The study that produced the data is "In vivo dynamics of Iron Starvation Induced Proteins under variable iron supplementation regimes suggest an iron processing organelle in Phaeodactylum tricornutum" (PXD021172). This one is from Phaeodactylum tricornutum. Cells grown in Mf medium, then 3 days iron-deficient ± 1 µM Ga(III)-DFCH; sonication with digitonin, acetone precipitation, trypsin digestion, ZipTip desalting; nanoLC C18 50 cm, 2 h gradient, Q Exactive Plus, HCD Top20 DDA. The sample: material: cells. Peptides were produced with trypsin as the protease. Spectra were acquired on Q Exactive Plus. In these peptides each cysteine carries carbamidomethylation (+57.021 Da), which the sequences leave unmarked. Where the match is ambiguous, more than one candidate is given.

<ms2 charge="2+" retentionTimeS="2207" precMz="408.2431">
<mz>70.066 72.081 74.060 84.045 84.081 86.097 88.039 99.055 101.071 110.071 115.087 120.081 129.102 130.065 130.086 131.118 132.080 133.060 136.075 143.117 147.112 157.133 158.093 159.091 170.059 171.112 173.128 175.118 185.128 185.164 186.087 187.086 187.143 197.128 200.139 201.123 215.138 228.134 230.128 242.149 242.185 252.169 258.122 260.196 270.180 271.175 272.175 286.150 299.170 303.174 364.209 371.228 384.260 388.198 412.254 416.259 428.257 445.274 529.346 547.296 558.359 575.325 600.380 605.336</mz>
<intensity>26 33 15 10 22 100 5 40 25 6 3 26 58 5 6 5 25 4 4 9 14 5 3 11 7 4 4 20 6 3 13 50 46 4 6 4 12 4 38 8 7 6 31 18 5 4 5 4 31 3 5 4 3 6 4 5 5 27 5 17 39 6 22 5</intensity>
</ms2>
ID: AWIGQLK
Estimated confidence: 95%
Molecular formula: C39H62N10O9
Backbone bonds with an ion: 4 of 6
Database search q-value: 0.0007
Species: Phaeodactylum tricornutum
Residues the ladder does not order: A1-W2, G4-Q5
Fragment matches:
Imm-L/I 86.097
y1-H2O 129.102
y5 558.359
a2 230.128
b2 258.122
int(IGQ) 299.170
y4 445.274
Imm-Q 101.071
Imm-K-NH3 84.081
y2 260.196
y1 147.112
Imm-W 159.091
Imm-Q-NH3 84.045
y2-H2O 242.185
y1-NH3 130.086
y6-NH3²⁺ 364.209
y3-NH3 371.228
int(IGQL) 412.254